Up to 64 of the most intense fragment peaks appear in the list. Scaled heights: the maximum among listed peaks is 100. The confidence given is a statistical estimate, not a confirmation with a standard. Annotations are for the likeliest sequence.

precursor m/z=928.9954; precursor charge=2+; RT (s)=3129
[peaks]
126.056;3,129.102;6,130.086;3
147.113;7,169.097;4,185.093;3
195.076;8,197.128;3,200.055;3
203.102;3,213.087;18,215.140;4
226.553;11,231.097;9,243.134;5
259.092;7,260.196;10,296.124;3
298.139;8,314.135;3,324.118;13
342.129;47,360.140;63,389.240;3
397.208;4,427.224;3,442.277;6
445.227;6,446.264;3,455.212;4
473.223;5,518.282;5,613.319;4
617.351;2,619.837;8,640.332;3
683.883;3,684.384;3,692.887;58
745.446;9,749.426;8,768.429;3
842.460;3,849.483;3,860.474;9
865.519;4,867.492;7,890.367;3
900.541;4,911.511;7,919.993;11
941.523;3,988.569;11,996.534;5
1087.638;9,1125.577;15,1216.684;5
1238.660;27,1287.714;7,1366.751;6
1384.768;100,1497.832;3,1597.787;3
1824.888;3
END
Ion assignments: 1384.768 (y12), 360.140 (b3), 692.887 (y12^2), 342.129 (b3-H2O), 213.087 (b2-H2O), 988.569 (y8), 919.993 (parent-H2O^2), 260.196 (y2), 231.097 (b2), 745.446 (y6), 1087.638 (y9), 860.474 (y7), 749.426 (y13^2), 298.139 (internal PAE), 1287.714 (y11), 147.113 (y1), 259.092 (internal EE), 129.102 (y1-H2O), 1366.751 (y12-H2O), 445.227 (a4), 1216.684 (y10), 518.282 (y4), 473.223 (b4), 243.134 (internal EI), 397.208 (internal PAEV), 215.140 (internal EI-CO), 455.212 (b4-H2O), 169.097 (internal PA), 203.102 (a2), 684.384 (y12-H2O^2 13C), 842.460 (y7-H2O), 683.883 (y12-H2O^2), 130.086 (y1-NH3), 640.332 (internal PAEVKD), 389.240 (y3), 1597.787 (b14), 617.351 (y5)
Best match: ETEIPAEVKDKVEEIK
Estimated confidence: high, 99%
Modifications: none
Molecular formula: C81H137N19O30
Calculated monoisotopic mass: 1855.9779 Da
Mass error: -0.9 ppm
Intensity explained: 75%
Bonds covered: 14 of 15
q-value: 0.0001
Protein match: Elongation factor G (Ferpe_0029, H9U9J8)
Residues: 182-197
Order taken from the database: E1-T2

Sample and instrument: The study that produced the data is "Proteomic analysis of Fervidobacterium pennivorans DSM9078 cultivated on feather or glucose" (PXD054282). Derived from Fervidobacterium pennivorans DSM 9078. Conditions of this sample: strain: DSM 9078; genome: CP003260. Digestion protease: trypsin. Mass spectrometer used: Orbitrap Exploris 480.